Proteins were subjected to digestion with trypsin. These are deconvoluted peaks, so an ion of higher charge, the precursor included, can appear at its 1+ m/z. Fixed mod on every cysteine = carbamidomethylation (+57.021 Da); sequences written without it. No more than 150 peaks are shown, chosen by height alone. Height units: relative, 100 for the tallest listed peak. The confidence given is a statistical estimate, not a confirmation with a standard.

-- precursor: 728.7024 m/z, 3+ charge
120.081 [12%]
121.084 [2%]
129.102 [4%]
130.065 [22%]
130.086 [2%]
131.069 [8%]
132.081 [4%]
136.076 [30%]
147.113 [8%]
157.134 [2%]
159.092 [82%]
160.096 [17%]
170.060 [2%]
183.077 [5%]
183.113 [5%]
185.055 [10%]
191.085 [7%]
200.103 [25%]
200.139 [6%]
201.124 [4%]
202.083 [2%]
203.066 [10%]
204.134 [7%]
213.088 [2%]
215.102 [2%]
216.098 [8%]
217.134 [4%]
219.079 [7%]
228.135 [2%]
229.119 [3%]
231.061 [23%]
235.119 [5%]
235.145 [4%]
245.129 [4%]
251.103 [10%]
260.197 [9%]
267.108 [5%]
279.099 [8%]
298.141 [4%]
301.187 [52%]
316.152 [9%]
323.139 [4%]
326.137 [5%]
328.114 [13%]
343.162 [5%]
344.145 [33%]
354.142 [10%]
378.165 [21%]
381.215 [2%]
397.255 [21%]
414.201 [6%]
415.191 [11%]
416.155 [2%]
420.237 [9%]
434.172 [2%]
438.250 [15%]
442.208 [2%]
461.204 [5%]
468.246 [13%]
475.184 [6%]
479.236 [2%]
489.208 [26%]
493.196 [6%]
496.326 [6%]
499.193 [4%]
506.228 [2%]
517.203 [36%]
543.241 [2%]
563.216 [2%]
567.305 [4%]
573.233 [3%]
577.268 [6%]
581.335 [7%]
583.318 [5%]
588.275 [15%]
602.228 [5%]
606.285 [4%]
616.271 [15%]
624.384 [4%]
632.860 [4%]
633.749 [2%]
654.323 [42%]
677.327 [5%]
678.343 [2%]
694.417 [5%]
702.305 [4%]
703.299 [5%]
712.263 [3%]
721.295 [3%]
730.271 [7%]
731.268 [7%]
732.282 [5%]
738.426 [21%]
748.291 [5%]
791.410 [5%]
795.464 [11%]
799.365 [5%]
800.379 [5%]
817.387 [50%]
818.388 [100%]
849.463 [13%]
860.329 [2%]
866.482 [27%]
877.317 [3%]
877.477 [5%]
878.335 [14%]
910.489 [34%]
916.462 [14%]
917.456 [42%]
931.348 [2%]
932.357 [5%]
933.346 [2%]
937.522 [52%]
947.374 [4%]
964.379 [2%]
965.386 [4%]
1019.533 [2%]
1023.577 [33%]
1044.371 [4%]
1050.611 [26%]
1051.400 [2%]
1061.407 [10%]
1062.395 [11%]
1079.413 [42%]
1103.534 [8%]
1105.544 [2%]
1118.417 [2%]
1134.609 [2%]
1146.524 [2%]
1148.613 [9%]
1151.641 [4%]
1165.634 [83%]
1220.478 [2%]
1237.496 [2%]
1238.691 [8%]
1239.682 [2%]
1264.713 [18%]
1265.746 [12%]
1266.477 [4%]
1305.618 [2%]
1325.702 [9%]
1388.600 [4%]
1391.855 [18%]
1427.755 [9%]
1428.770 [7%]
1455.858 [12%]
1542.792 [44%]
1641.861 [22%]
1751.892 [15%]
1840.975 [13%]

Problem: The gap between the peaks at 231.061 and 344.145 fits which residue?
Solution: Measured gap 113.084 versus residue mass 113.084: a match to leucine or isoleucine (L/I).

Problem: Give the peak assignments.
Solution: 147.113 [y1], 260.197 [y2], 397.255 [y3], 496.326 [y4], 624.384 [y5], 738.426 [y6], 866.482 [y7], 937.522 [y8], 1050.611 [y9], 1165.634 [y10], 583.318 [y10^2], 1264.713 [y11], 632.860 [y11^2], 1427.755 [y12], 1542.792 [y13], 1641.861 [y14], 231.061 [b2], 344.145 [b3], 543.241 [b5], 129.102 [y1-H2O], 130.086 [y1-NH3], 849.463 [y7-NH3], 1148.613 [y10-NH3], 326.137 [b3-H2O], 203.066 [a2], 316.152 [a3], 343.162 [internal QVD], 378.165 [internal VDY], 414.201 [internal AQVD], 442.208 [internal AQNQ], 479.236 [internal NQVH], 493.196 [internal DYVD], 506.228 [internal QVDY], 136.076 [Imm-Y], 1428.770 [y12+i]

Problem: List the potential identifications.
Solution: {"DDIAQVDYVDLAQNQVHLK": "secure"}

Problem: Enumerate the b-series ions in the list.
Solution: b2, b3 and b5.

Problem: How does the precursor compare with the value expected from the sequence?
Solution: Calc. m/z 728.7026, error -0.2 ppm.

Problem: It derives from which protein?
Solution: Transcription elongation factor SPT5 (LOC118273716, A0A2H1V6P2, Spodoptera frugiperda), residues 344 to 362; the same sequence is also encoded elsewhere (other genes: 1).